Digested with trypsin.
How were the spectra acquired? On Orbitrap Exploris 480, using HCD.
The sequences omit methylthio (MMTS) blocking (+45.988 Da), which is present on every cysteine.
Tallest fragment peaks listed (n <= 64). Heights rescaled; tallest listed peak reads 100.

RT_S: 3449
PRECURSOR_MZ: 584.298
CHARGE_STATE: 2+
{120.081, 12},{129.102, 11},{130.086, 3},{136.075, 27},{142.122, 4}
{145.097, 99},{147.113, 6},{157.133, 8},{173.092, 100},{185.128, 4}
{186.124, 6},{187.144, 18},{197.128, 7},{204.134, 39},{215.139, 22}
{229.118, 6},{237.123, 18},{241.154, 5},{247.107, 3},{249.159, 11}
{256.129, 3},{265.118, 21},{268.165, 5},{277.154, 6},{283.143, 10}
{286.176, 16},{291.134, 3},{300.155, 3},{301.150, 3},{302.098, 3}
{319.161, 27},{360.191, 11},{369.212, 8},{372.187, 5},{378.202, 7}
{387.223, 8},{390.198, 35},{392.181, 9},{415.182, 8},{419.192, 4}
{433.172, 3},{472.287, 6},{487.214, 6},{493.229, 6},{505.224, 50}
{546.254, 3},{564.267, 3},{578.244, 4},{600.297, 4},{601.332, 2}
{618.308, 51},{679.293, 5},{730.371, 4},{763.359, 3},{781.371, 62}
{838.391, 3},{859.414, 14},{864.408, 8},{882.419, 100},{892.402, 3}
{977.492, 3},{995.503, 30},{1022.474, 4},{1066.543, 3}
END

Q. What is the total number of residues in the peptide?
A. A total of 11 residues.

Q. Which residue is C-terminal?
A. Lysine, i.e. K.

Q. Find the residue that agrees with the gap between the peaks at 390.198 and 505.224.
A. Taking the difference yields 115.026, in agreement with aspartate (D), residue mass 115.027.

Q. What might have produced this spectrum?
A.
#1 TAITYIDADGK	secure

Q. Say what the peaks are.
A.
y1-H2O 129.102
y1-NH3 130.086
imm(Y) 136.075
a2 145.097
y1 147.113
AI-CO internal 157.133
b2 173.092
AI internal 185.128
y2-H2O 186.124
IT-CO internal 187.144
IT-H2O internal 197.128
y2 204.134
IT internal 215.139
ID internal 229.118
TY-CO internal 237.123
TY-H2O internal 247.107
YI-CO internal 249.159
TY internal 265.118
b3-H2O 268.165
YI internal 277.154
b3 286.176
IDA internal 300.155
y3-H2O 301.150
DAD internal 302.098
y3 319.161
ITY-H2O internal 360.191
b4-H2O 369.212
y4-H2O 372.187
ITY internal 378.202
b4 387.223
y4 390.198
YID internal 392.181
IDAD internal 415.182
y5-H2O 487.214
TYID internal 493.229
y5 505.224
y6-H2O 600.297
y6 618.308
y7-H2O 763.359
y7 781.371
y8-H2O 864.408
y8 882.419
y9-H2O 977.492
y9 995.503
y10 1066.543
Further peaks fit a co-eluting peptide: FYEEEPLSR (2+, m/z 585.28): y4 472.287, y5 601.332, y6 730.371, y7 859.414, y8 1022.474